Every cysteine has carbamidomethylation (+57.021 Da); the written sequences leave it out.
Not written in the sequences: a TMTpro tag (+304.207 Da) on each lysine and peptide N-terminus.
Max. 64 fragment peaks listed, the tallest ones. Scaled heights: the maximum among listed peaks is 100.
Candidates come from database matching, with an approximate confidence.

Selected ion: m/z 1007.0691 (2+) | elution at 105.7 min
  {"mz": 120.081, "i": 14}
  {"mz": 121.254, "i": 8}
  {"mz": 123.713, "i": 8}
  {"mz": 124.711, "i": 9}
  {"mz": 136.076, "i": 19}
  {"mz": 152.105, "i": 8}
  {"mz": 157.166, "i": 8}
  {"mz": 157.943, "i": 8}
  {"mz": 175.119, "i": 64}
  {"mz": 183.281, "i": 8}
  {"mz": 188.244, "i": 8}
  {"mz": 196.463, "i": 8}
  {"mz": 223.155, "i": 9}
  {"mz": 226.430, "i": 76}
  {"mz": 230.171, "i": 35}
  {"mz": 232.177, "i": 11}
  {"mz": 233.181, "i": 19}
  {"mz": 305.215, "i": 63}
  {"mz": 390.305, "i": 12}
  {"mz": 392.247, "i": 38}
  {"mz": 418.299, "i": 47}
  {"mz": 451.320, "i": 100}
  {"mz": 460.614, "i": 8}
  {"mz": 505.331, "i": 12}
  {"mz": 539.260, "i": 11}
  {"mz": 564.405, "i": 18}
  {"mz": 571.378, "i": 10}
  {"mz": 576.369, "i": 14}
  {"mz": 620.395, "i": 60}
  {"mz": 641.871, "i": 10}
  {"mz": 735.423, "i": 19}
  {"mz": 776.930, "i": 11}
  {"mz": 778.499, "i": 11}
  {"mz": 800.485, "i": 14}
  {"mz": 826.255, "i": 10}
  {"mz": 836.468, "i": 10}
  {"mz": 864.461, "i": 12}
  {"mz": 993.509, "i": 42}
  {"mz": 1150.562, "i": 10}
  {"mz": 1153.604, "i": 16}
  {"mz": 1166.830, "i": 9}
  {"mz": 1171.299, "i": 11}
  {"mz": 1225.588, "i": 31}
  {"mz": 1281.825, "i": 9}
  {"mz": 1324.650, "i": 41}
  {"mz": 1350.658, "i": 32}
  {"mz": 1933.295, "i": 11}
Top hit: SLTEEEIEDVLK
Confidence: 99%
Modifications: only the fixed ones
Theoretical neutral mass: 2012.1174 Da
Intensity explained: 35%
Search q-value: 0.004
Interpreted peaks:
451.320,y(1)
305.215,cleaved tag
993.509,b(6)
392.247,b(1)
1350.658,b(9)
735.423,b(4)
564.405,y(2)
505.331,b(2)
864.461,b(5)
778.499,y(4)
836.468,a(5)

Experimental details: Biological source: Rattus norvegicus. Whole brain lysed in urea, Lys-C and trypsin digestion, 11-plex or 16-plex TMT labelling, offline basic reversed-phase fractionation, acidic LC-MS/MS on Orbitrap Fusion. The sample: material: whole brain. Protease: trypsin. Data were collected with HCD fragmentation on Orbitrap Fusion.